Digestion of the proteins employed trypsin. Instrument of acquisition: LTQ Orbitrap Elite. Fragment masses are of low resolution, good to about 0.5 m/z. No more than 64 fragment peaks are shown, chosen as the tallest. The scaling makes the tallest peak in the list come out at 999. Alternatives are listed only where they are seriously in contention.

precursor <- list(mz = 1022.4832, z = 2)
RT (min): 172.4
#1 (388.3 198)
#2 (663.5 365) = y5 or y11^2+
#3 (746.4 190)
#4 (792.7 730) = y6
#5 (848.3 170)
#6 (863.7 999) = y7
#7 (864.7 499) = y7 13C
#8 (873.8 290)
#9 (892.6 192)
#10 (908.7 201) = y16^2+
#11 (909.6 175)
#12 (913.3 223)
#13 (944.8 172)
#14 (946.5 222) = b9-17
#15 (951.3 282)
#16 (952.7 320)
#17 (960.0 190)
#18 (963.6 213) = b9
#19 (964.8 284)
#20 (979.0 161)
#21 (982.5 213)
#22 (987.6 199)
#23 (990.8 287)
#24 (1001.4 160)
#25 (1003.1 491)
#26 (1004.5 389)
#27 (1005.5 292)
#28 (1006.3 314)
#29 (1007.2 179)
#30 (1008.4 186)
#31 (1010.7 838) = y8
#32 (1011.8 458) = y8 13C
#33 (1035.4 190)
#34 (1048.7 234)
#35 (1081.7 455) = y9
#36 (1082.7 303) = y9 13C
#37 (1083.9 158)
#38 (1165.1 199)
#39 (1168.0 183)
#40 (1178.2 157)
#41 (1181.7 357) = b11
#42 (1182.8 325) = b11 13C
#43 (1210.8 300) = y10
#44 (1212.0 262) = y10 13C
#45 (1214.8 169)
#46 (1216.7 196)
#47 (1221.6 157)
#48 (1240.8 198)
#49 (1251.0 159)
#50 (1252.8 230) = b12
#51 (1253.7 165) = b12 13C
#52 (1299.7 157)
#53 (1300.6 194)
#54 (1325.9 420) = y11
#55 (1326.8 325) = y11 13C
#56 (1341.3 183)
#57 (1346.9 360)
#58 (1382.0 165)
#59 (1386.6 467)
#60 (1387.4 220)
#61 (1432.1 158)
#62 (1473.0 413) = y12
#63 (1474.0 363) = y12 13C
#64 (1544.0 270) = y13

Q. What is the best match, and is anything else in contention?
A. DLSGQAFDEAFAEFQQLK
Estimated confidence: 99%

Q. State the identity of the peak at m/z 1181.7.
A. For m/z 1181.7, the assignment is b11: the first 11 residues (DLSGQAFDEAF), charge 1+.

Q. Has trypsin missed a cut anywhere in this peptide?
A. Missed sites: 0.

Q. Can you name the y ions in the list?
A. y6, y7, y8, y9, y10, y11, y12, y13 and y16.

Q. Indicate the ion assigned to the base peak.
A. The ion observed at m/z 863.7 is y7. It represents the last 7 residues (AEFQQLK), charge 1+.